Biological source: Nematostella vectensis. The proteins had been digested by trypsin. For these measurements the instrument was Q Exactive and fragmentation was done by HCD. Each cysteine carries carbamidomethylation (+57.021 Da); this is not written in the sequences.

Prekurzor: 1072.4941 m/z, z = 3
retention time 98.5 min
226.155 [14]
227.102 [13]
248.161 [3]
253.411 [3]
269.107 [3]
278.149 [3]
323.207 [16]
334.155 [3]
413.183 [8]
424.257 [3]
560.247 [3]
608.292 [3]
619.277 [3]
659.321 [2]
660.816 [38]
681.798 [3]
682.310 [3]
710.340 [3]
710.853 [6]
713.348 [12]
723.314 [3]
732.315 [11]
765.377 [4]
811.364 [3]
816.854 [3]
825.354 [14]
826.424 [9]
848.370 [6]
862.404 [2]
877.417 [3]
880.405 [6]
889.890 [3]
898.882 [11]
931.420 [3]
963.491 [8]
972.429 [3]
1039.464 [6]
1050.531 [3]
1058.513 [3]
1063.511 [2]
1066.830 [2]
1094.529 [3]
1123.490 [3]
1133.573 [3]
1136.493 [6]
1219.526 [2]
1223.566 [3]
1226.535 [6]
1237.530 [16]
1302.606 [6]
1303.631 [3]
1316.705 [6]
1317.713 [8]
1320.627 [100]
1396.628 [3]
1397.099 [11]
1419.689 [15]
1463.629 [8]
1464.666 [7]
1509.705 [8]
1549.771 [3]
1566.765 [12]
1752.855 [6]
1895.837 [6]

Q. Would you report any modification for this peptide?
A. No, none.

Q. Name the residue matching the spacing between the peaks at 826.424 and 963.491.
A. gap=137.067; residue=histidine (H); residue mass=137.059

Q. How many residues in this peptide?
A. Peptide length = 28 residues.

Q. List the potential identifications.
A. TPPKPEDDGGENPEWFVPEMHLSNYTTK
Match confidence: 99%

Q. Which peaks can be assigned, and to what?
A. [(1320.63, "y11+"), (660.82, "y11++"), (323.21, "int(PPK)"), (1237.53, "b12+"), (1419.69, "y12+"), (825.35, "b15++"), (226.16, "int(PK)"), (227.10, "int(PE)"), (713.35, "y6+"), (1566.77, "y13+"), (732.32, "b14++"), (898.88, "b16++"), (826.42, "y7+"), (413.18, "int(PEW)"), (963.49, "y8+"), (1463.63, "b14+"), (1302.61, "y11-H2O+"), (1752.86, "y14+"), (880.41, "b8+"), (1895.84, "b17+"), (765.38, "b7+"), (278.15, "b3-H2O+"), (1123.49, "b11+"), (1094.53, "y9+"), (889.89, "b16-H2O++"), (560.25, "int(PEWF)"), (619.28, "b12++"), (334.16, "int(WF)"), (424.26, "b4+"), (710.34, "y12++"), (248.16, "y2+"), (1396.63, "y24++"), (608.29, "y5-H2O+"), (723.31, "b14-H2O++"), (1223.57, "y10+"), (269.11, "int(MH)"), (816.85, "b15-NH3++"), (1066.83, "parent-NH3+++"), (659.32, "int(PEWFV)"), (1219.53, "b12-H2O+"), (862.40, "b8-H2O+")]

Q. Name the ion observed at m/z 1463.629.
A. The peak at m/z 1463.629 comes from b14+, that is, the first 14 residues (TPPKPEDDGGENPE), charge 1+.

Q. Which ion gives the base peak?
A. For m/z 1320.627, the assignment is y11+: the last 11 residues (PEMHLSNYTTK), charge 1+.